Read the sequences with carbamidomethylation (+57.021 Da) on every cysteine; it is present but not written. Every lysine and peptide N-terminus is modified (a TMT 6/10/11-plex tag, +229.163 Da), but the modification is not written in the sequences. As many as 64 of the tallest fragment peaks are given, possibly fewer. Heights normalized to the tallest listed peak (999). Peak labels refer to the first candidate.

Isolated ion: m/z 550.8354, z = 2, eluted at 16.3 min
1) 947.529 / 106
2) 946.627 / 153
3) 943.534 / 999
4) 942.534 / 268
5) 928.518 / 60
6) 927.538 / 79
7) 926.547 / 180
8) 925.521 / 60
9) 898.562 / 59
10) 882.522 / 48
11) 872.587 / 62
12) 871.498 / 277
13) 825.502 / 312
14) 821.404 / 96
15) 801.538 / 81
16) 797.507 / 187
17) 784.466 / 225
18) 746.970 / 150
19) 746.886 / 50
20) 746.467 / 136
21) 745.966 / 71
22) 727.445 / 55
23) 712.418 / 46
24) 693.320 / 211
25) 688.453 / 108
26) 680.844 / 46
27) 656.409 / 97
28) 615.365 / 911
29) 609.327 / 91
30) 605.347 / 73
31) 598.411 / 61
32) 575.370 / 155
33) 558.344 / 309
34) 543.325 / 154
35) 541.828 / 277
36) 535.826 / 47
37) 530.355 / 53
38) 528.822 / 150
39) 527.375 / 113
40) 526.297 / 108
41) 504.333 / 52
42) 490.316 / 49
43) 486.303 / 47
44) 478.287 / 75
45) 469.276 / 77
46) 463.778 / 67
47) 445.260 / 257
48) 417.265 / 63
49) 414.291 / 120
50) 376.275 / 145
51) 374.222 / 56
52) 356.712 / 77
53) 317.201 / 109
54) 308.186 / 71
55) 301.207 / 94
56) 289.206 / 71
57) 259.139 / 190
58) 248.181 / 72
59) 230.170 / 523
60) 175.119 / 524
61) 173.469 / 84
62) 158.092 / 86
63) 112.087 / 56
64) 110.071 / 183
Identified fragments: 175.119 [y1 +R], 486.303 [y4 +PLT], 543.325 [y5 +G], 656.409 [y6 +L], 727.445 [y7 +A], 784.466 [y8 +G], 317.201 [b1 +S], 374.222 [b2 +G], 445.260 [b3 +A], 558.344 [b4 +L], 615.365 [b5 +G], 712.418 [b6 +P], 825.502 [b7 +L], 926.547 [b8 +T], 158.092 [y1-NH3], 259.139 [y2-NH3], 469.276 [y4-NH3], 526.297 [y5-NH3], 289.206 [a1], 417.265 [a3], 797.507 [a7], 541.828 [precursor-H2O++], 112.087 [immonium R-NH3], 230.170 [intact tag]
Peptide candidates: {"SGALGPLTR": "high"}
Modified residues: only the fixed ones
Molecular formula: C45[13C]4H86N13[15N]O14
Precursor error: +0.9 ppm
Matched intensity: 50%
Bonds covered: 8 of 8
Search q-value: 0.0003
Source protein: Vacuolar protein 8 (CTHT_0028960, G0S7V6)
Species: Chaetomium thermophilum
Observed mass: 1099.656 Da
Order not fixed by the main ion series: none

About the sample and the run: The specimen is from Thermochaetoides thermophila. The protease here was trypsin. Measured on Q Exactive Plus (HCD).